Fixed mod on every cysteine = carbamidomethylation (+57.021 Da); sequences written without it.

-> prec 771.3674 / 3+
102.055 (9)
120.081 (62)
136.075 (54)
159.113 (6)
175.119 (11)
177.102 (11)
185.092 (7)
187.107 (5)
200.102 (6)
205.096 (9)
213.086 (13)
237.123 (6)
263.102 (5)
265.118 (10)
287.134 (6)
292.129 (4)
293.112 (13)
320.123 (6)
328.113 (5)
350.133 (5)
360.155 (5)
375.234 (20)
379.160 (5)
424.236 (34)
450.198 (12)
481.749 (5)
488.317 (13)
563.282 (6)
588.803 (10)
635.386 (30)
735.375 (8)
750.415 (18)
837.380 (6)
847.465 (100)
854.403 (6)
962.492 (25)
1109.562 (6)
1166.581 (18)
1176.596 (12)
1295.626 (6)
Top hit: YTNALSGFYEGFDPDFISIR (99%)
Modifications: none
Chemical formula: C108H150N24O33
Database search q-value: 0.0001
Stretches of unproven order: Y1-T2, S6-F8, S18-I19
Fragment annotation: y7 (847.465) | Imm-F (120.081) | Imm-Y (136.075) | y7^2 (424.236) | y5 (635.386) | y8 (962.492) | y3 (375.234) | y10 (1166.581) | y6 (750.415) | y4 (488.317) | internal-YE (293.112) | internal-DP (213.086) | b4 (450.198) | y1 (175.119) | internal-GF-28 (177.102) | b2 (265.118) | Imm-E (102.055) | internal-GF (205.096) | internal-DP-28 (185.092) | internal-GFD (320.123) | y9 (1109.562) | a2 (237.123) | y11 (1295.626) | b8-17 (837.380) | b8 (854.403) | b5 (563.282) | internal-TNA (287.134) | b3 (379.160) | internal-FD (263.102) | internal-YEG (350.133) | internal-DPD (328.113) | internal-FDP (360.155) | y8^2 (481.749) | internal-SGF (292.129)

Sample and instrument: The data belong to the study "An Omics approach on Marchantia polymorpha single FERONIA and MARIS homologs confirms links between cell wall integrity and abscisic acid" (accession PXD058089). Sample species: Marchantia polymorpha. Sample details: run type: fraction series; material: thallus with rhizoids; pooled conditions: Tak-1, Tak-2, Mpfer-1, Mpmri-1; extract: strong cation exchange fractionation; fraction: SCX fraction 7. Digestion was done with trypsin. Instrument: Q Exactive Plus (fragmentation by HCD).